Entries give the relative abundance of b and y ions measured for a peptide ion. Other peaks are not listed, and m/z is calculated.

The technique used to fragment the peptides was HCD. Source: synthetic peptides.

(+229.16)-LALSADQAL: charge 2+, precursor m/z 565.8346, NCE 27
132.102  21 y(1)
203.139  55 y(2)
331.198  5 y(3)
414.291  15 b(2)
527.375  94 b(3)
614.407  73 b(4)
685.445  100 b(5)
800.472  80 b(6)
928.530  76 b(7)
999.567  21 b(8)

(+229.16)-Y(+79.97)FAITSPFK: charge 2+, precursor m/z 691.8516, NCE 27
147.113  25 y(1)
294.181  8 y(2)
391.234  100 y(3)
478.266  40 y(4)
579.314  30 y(5)
804.389  43 b(4)
905.437  14 b(5)
992.469  22 b(6)
1236.590  10 b(8)

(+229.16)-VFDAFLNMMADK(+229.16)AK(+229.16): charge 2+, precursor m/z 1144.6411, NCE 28
329.239  26 b(1)
376.276  44 y(1)
447.313  19 y(2)
476.307  12 b(2)
591.334  95 b(3)
662.371  19 b(4)
804.571  100 y(3)
809.440  29 b(5)
849.478  59 y(11)^2
919.598  20 y(4)
922.524  25 b(6)
957.007  14 b(13)^2
980.525  15 y(13)^2
990.635  17 y(5)
1121.675  19 y(6)
1167.607  15 b(8)
1484.712  26 b(11)

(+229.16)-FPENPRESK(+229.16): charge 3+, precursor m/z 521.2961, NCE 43
374.729  2 y(4)^2
376.276  22 y(1)
377.239  100 b(1)
423.256  24 y(5)^2
463.308  38 y(2)
474.291  4 b(2)
480.277  27 y(6)^2
485.769  6 b(6)^2
544.799  3 y(7)^2
550.290  3 b(7)^2
592.350  37 y(3)
593.325  62 y(8)^2
603.334  40 b(3)
717.377  22 b(4)
814.430  1 b(5)
845.504  2 y(5)
1185.642  3 y(8)

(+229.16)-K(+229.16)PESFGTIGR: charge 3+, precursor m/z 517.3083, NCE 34
175.119  28 y(1)
232.140  3 y(2)
294.218  100 b(1)^2
342.744  2 b(2)^2
345.224  2 y(3)
407.265  37 b(3)^2
446.272  4 y(4)
450.781  13 b(4)^2
482.248  16 y(9)^2
503.294  24 y(5)
524.316  12 b(5)^2
552.826  28 b(6)^2
587.428  20 b(1)
603.350  71 b(7)^2
650.362  13 y(6)
659.892  23 b(8)^2
688.403  30 b(9)^2
737.394  26 y(7)
866.437  6 y(8)
963.489  68 y(9)

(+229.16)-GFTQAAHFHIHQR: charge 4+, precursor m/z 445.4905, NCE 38
175.119  42 y(1)
220.622  26 y(3)^2
277.164  2 y(4)^2
287.192  100 b(1)
303.178  36 y(2)
325.507  3 y(7)^3
345.693  9 y(5)^2
419.228  8 y(6)^2
434.260  75 b(2)
440.236  56 y(3)
449.234  1 y(11)^3
471.753  4 b(7)^2
487.757  9 y(7)^2
523.276  3 y(8)^2
535.308  27 b(3)
553.320  37 y(4)
558.794  2 y(9)^2
663.366  12 b(4)
673.347  5 y(11)^2
690.379  38 y(5)
734.403  6 b(5)
805.441  8 b(6)
837.448  22 y(6)

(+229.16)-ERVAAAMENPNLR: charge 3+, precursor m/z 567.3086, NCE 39
175.119  52 y(1)
250.153  8 y(4)^2
258.161  22 b(2)^2
288.203  5 y(2)
307.695  5 b(3)^2
343.213  10 b(4)^2
359.213  6 b(1)
378.732  10 b(5)^2
402.246  5 y(3)
414.250  28 b(6)^2
479.771  32 b(7)^2
499.299  54 y(4)
515.314  2 b(2)
544.292  65 b(8)^2
593.306  8 y(11)^2
601.313  100 b(9)^2
613.342  41 y(5)
649.840  9 b(10)^2
671.356  8 y(12)^2
685.419  2 b(4)
706.861  22 b(11)^2
742.384  35 y(6)
756.457  5 b(5)
763.403  7 b(12)^2
827.494  11 b(6)
873.425  18 y(7)
944.462  14 y(8)
958.534  5 b(7)
1015.499  9 y(9)
1086.536  6 y(10)
1185.604  4 y(11)
1201.620  8 b(9)

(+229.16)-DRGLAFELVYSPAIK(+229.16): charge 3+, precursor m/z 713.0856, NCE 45
251.153  2 b(2)^2
279.664  2 b(3)^2
329.228  5 y(4)^2
336.206  2 b(4)^2
345.197  7 b(1)
371.724  9 b(5)^2
376.276  65 y(1)
445.258  20 b(6)^2
489.360  39 y(2)
501.298  5 b(2)
509.780  100 b(7)^2
558.320  1 b(3)
560.397  32 y(3)
566.322  36 b(8)^2
615.856  8 b(9)^2
657.450  35 y(4)
671.404  2 b(4)
742.441  5 b(5)
744.482  13 y(5)
889.509  6 b(6)
907.545  4 y(6)
1018.552  34 b(7)
1131.636  7 b(8)
1230.704  3 b(9)

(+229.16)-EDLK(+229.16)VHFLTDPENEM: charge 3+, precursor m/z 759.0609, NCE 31
150.058  5 y(1)
279.101  2 y(2)
359.213  2 b(1)
393.144  5 y(3)
472.794  3 b(4)^2
474.240  7 b(2)
522.329  10 b(5)^2
590.858  31 b(6)^2
619.239  11 y(5)
664.392  24 b(7)^2
720.934  21 b(8)^2
771.458  9 b(9)^2
828.972  100 b(10)^2
877.498  1 b(11)^2
942.019  13 b(12)^2
999.041  6 b(13)^2
1043.650  2 b(5)
1063.562  2 b(14)^2

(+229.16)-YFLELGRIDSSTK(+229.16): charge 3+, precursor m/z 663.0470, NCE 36
376.276  22 y(1)
393.234  28 b(1)
477.323  18 y(2)
518.303  3 y(7)^2
540.302  23 b(2)
546.814  5 y(8)^2
554.821  28 b(7)^2
564.355  20 y(3)
603.356  62 y(9)^2
611.363  4 b(8)^2
651.387  87 y(4)
653.386  28 b(3)
667.878  9 y(10)^2
668.877  100 b(9)^2
712.393  6 b(10)^2
724.420  13 y(11)^2
755.909  3 b(11)^2
766.414  39 y(5)
782.429  68 b(4)
797.954  46 y(12)^2
806.433  3 b(12)^2
879.498  61 y(6)
895.513  19 b(5)
952.534  9 b(6)
1092.621  10 y(8)
1108.635  1 b(7)
1205.705  3 y(9)
1336.746  4 b(9)

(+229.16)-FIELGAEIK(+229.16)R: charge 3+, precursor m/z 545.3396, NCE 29
175.119  24 y(1)
323.234  46 y(3)^2
377.239  11 b(1)
451.785  6 y(6)^2
490.323  10 b(2)
508.327  100 y(7)^2
572.848  14 y(8)^2
619.365  49 b(3)
629.390  27 y(9)^2
730.450  53 b(9)^2
732.449  9 b(4)
789.471  15 b(5)
860.508  11 b(6)
989.551  19 b(7)

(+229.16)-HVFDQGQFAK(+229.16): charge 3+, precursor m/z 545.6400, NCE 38
184.118  1 b(1)^2
224.160  2 y(2)^2
233.652  5 b(2)^2
297.694  2 y(3)^2
307.187  6 b(3)^2
364.700  38 b(4)^2
367.229  60 b(1)
376.276  76 y(1)
428.729  17 b(5)^2
447.313  100 y(2)
457.240  24 b(6)^2
466.298  58 b(2)
521.269  4 b(7)^2
594.381  77 y(3)
594.804  1 b(8)^2
613.366  22 b(3)
722.440  8 y(4)
728.393  41 b(4)
779.461  11 y(5)
856.451  10 b(5)
913.473  13 b(6)
1041.531  5 b(7)

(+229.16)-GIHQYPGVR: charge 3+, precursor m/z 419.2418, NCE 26
175.119  11 y(1)
214.634  18 y(4)^2
269.171  21 b(3)^2
287.192  2 b(1)
296.166  2 y(5)^2
331.209  4 y(3)
333.200  93 b(4)^2
360.195  3 y(6)^2
400.276  28 b(2)
414.732  18 b(5)^2
428.262  100 y(4)
428.725  4 y(7)^2
491.769  4 b(7)^2
537.335  52 b(3)
541.303  1 b(8)^2
591.325  38 y(5)
665.393  8 b(4)
719.383  19 y(6)
828.457  3 b(5)